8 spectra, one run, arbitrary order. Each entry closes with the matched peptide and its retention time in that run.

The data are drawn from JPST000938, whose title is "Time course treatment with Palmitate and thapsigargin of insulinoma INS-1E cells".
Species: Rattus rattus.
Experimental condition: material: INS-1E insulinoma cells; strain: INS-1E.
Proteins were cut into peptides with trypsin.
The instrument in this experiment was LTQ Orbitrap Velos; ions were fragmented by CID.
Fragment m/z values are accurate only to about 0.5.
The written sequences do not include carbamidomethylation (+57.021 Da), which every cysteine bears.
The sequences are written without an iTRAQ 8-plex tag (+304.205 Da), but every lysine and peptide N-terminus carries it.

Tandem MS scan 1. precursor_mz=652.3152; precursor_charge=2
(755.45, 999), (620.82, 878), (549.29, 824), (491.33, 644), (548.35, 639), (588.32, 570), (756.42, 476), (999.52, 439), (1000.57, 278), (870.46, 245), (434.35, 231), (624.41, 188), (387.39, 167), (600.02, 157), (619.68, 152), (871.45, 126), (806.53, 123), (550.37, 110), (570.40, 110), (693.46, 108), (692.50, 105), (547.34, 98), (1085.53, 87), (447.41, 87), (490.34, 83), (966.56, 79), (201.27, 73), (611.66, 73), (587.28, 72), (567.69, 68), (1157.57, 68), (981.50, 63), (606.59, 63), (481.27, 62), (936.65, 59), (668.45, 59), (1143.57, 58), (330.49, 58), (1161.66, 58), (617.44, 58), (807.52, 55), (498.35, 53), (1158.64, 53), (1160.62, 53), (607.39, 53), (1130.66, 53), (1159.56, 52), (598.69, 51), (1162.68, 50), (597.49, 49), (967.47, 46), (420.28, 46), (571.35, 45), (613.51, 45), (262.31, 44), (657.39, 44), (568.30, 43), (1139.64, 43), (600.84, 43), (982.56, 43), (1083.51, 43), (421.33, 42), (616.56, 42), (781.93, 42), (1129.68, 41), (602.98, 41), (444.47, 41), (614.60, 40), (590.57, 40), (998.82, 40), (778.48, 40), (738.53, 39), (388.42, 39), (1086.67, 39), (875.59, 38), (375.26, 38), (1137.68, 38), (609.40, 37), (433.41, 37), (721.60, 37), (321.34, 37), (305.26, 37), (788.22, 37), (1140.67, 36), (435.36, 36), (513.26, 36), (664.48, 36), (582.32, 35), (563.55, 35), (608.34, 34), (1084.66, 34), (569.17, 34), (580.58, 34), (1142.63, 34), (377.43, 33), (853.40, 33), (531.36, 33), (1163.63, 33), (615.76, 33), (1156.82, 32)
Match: EDSGICYR, probability 0.99
Fragment ions: b1 (434.35), b1 isotope (435.36), y3-NH3 (481.27), y3 (498.35), b2-H2O (531.36), b2 (549.29), b2 isotope (550.37), y5 (668.45), b4 (693.46), y6 (755.45), y6 isotope (756.42), b5 (806.53), b5 isotope (807.52), y7-NH3 (853.40), y7 (870.46), y7 isotope (871.45), b6 (966.56), b6 isotope (967.47), b7 (1129.68)
Retention time: 20.7 min

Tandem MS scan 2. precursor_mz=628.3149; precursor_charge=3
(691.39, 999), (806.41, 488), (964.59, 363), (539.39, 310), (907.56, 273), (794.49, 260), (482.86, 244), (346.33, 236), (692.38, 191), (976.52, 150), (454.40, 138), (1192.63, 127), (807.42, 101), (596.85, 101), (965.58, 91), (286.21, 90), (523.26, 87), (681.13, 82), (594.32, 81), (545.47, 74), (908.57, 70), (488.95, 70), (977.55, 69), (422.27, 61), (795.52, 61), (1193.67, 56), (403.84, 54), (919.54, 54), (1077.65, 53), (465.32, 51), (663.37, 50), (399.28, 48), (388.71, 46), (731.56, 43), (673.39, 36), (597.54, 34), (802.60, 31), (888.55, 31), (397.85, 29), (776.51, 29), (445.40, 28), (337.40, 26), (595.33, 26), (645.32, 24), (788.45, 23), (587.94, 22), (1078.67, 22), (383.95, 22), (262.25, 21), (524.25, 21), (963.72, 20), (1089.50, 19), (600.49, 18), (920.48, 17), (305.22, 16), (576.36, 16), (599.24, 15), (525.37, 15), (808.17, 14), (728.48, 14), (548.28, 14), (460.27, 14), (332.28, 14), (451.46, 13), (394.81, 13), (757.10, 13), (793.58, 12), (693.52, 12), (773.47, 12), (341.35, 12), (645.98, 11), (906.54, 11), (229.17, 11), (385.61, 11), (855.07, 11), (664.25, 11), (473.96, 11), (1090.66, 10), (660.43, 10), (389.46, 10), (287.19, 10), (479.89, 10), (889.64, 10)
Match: CESLLGLDPATCSR, probability 0.99
Fragment ions: y2 (262.25), y6^2 (346.33), y7^2 (403.84), y3 (422.27), b5^2 (454.40), b1 (465.32), b6^2 (482.86), y9^2 (488.95), y4 (523.26), y4 isotope (524.25), b7^2 (539.39), y10^2 (545.47), b8-H2O^2 (587.94), y5 or b2 (594.32), b8^2 (596.85), b3-H2O (663.37), b3-H2O isotope (664.25), y6-H2O (673.39), b10^2 (681.13), y6 (691.39), y6 isotope (692.38), b11^2 (731.56), b4-H2O (776.51), b4 (794.49), b4 isotope (795.52), b12-H2O^2 (802.60), y7 (806.41), y7 isotope (807.42), b5 (907.56), b5 isotope (908.57), y8 (919.54), y8 isotope (920.48), b6 (964.59), b6 isotope (965.58), y9 (976.52), y9 isotope (977.55), b7 (1077.65), b7 isotope (1078.67), b8 (1192.63), b8 isotope (1193.67)
Retention time: 49.7 min

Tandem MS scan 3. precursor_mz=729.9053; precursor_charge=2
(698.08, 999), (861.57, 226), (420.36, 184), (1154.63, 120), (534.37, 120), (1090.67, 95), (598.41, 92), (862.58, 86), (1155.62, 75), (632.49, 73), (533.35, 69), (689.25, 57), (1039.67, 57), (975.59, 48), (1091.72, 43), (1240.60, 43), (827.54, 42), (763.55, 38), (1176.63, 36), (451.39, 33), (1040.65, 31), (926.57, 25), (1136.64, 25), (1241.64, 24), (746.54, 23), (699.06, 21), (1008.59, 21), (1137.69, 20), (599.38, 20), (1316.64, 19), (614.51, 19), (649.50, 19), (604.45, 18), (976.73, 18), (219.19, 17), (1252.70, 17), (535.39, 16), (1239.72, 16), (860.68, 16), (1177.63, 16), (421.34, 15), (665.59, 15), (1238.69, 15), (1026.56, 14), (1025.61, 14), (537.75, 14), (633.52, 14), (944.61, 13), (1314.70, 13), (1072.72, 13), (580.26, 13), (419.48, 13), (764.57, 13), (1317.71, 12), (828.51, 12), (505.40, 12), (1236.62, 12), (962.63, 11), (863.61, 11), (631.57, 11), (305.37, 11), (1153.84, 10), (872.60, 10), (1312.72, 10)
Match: DLVNDM[Oxidation]K, probability 0.99
Fragment ions: b1 (420.36), b1 isotope (421.34), y1 (451.39), b2 (533.35), y2 (598.41), y2 isotope (599.38), b3 (632.49), b3 isotope (633.52), b4 (746.54), y4 (827.54), y4 isotope (828.51), b5 (861.57), b5 isotope (862.58), y5 (926.57), b6 (1008.59), y6 (1039.67), y6 isotope (1040.65)
Retention time: 25.9 min

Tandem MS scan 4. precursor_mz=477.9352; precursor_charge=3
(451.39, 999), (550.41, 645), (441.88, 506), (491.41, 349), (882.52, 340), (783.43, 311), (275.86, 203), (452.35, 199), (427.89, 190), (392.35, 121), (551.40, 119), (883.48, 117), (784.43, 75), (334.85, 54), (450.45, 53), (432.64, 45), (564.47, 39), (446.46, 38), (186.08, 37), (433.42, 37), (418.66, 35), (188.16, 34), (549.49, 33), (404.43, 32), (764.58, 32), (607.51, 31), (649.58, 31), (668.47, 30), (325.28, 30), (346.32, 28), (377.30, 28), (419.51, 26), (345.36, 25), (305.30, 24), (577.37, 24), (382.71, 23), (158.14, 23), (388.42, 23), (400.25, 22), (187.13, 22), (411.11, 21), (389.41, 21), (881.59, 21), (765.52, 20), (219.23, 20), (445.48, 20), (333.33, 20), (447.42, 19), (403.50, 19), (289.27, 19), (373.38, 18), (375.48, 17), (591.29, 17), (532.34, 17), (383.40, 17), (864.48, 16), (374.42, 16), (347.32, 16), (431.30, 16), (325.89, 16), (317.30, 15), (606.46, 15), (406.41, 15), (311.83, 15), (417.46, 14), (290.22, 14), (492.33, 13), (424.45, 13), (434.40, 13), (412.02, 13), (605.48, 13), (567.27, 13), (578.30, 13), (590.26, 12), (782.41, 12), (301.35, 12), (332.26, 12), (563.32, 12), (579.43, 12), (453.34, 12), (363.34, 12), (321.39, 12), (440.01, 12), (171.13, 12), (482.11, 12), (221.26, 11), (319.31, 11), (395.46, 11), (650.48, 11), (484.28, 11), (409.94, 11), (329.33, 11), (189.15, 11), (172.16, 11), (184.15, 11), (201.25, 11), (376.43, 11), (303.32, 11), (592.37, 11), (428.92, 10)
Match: M[Oxidation]DTDVVK, probability 0.99
Fragment ions: y2^2 (275.86), y3^2 (325.28), b4^2 (392.35), b5^2 (441.88), y1 (451.39), y2 (550.41), y2 isotope (551.40), y3 (649.58), y3 isotope (650.48), b3 (668.47), y4 (764.58), y4 isotope (765.52), b4 (783.43), b4 isotope (784.43), b5 (882.52), b5 isotope (883.48)
Retention time: 18.8 min

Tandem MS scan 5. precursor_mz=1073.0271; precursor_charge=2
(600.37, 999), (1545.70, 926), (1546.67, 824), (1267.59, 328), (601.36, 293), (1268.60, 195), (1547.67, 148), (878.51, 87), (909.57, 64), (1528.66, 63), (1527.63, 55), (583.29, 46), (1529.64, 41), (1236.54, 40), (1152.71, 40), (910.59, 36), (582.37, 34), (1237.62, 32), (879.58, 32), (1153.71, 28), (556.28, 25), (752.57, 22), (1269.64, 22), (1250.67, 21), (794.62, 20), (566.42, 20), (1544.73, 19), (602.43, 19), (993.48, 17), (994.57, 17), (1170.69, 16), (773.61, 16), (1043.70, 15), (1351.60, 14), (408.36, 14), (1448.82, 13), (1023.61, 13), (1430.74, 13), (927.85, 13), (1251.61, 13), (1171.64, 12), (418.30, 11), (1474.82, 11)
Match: LYGRDNEDYDPQTVR, probability 0.99
Fragment ions: b1 (418.30), y5-H2O (582.37), y5-NH3 (583.29), y5 (600.37), y5 isotope (601.36), b4 (794.62), y7 (878.51), y7 isotope (879.58), b5 (909.57), b5 isotope (910.59), b6 (1023.61), b7 (1152.71), b7 isotope (1153.71), y10 (1236.54), y10 isotope (1237.62), b8-NH3 (1250.67), b8-NH3 isotope (1251.61), b8 (1267.59), b8 isotope (1268.60), b9 (1430.74), b10-H2O (1527.63), b10-NH3 (1528.66), b10-NH3 isotope (1529.64), b10 (1545.70), b10 isotope (1546.67)
Retention time: 36.2 min

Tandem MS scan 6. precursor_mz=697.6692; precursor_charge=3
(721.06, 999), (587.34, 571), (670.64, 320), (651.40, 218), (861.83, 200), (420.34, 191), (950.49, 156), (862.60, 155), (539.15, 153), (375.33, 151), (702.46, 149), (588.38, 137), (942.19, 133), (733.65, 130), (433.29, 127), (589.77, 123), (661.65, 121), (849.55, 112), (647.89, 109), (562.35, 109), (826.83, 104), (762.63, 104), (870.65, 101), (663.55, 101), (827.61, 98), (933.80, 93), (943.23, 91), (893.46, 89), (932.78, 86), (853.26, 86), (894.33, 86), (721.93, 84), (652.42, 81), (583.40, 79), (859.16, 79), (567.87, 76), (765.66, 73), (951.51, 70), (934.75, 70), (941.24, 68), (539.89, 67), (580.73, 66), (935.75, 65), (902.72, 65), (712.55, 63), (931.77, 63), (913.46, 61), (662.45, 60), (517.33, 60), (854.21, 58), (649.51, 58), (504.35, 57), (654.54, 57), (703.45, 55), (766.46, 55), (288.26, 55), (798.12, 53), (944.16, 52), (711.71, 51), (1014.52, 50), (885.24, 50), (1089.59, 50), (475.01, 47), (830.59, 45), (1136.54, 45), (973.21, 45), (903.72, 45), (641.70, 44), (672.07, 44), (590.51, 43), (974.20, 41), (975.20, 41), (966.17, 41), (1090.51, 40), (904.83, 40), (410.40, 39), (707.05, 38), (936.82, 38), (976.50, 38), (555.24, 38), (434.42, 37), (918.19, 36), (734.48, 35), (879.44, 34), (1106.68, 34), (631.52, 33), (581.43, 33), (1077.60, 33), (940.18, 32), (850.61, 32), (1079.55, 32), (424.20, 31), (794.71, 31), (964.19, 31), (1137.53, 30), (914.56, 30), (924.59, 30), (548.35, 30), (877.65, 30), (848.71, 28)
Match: QERETETFDM[Oxidation]ESLR, probability 0.99
Fragment ions: y2 (288.26), y3 (375.33), b1 (433.29), b1 isotope (434.42), y4 (504.35), b2 (562.35), b7^2 (589.77), y5 (651.40), y5 isotope (652.42), b8^2 (663.55), b9^2 (721.06), b12-H2O^2 (893.46), y7 (913.46), y7 isotope (914.56), y8 (1014.52), b6 (1077.60)
Retention time: 33.3 min

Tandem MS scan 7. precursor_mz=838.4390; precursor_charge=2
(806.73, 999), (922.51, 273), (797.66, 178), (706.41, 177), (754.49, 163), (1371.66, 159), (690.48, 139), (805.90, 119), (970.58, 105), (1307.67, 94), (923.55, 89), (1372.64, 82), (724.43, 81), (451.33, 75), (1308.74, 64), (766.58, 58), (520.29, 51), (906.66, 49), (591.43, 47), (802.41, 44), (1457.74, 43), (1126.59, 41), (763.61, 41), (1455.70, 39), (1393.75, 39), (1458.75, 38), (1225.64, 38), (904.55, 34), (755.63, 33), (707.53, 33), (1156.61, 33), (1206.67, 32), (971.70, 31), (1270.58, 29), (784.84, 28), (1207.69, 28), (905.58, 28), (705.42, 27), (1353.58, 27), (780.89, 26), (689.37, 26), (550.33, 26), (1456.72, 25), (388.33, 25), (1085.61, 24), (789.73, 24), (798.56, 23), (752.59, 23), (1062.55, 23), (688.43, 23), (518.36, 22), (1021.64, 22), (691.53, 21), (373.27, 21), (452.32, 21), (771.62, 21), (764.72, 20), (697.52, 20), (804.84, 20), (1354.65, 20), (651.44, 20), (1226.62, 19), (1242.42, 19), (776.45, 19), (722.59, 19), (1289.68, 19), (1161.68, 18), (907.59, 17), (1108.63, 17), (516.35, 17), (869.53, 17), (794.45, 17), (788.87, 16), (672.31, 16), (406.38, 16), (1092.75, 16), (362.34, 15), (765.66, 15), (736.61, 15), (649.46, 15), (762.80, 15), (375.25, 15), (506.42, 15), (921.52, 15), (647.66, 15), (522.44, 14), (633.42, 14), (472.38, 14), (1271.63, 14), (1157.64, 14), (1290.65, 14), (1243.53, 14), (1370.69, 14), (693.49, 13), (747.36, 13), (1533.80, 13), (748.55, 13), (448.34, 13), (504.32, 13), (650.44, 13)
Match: TNADTDGM[Oxidation]VK, probability 0.99
Fragment ions: y1 (451.33), y1 isotope (452.32), b2 (520.29), y2 (550.33), b3 (591.43), b4-H2O (688.43), b4-NH3 (689.37), y3 (697.52), b4 (706.41), b4 isotope (707.53), y4 (754.49), y4 isotope (755.63), b6-H2O (904.55), b6 (922.51), b6 isotope (923.55), y6 (970.58), y6 isotope (971.70), y7 (1085.61), b8 (1126.59), y8 (1156.61), y8 isotope (1157.64), b9 (1225.64), b9 isotope (1226.62), y9 (1270.58), y9 isotope (1271.63)
Retention time: 15.6 min

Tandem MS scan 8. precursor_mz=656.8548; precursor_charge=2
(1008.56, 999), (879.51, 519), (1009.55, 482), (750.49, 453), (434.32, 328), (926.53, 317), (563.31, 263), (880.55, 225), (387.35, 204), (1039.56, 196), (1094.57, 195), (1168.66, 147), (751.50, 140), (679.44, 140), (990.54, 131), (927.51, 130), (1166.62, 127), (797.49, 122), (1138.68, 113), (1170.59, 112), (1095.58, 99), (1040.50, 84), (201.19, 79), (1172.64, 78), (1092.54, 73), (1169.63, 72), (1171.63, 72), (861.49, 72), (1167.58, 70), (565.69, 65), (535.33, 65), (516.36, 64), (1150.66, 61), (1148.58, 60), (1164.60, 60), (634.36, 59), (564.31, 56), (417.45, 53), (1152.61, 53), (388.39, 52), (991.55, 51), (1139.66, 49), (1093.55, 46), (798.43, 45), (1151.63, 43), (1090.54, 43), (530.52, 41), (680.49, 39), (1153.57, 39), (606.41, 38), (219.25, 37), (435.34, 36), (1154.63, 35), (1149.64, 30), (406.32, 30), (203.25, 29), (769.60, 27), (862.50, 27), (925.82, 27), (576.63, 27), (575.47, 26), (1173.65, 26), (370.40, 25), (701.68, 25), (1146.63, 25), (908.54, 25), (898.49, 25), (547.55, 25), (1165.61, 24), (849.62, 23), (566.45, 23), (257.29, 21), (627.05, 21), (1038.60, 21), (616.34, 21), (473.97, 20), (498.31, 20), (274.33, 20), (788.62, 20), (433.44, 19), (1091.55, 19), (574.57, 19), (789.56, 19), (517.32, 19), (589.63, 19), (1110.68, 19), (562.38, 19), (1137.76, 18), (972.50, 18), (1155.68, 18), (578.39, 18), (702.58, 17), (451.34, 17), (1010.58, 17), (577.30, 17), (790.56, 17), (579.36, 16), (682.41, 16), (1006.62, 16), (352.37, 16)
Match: EEAYELVR, probability 0.99
Fragment ions: y2-NH3 (257.29), y3-NH3 (370.40), y3 (387.35), y3 isotope (388.39), a1 (406.32), b1 (434.32), b1 isotope (435.34), y4 (516.36), y4 isotope (517.32), a2 (535.33), b2 (563.31), b2 isotope (564.31), a3 (606.41), b3-H2O (616.34), b3 (634.36), y5 (679.44), y5 isotope (680.49), y6 (750.49), y6 isotope (751.50), b4 (797.49), b4 isotope (798.43), y7-H2O (861.49), y7 (879.51), y7 isotope (880.55), a5 (898.49), b5-H2O (908.54), b5 (926.53), b5 isotope (927.51), b6 (1039.56), b6 isotope (1040.50), b7 (1138.68), b7 isotope (1139.66)
Retention time: 41.7 min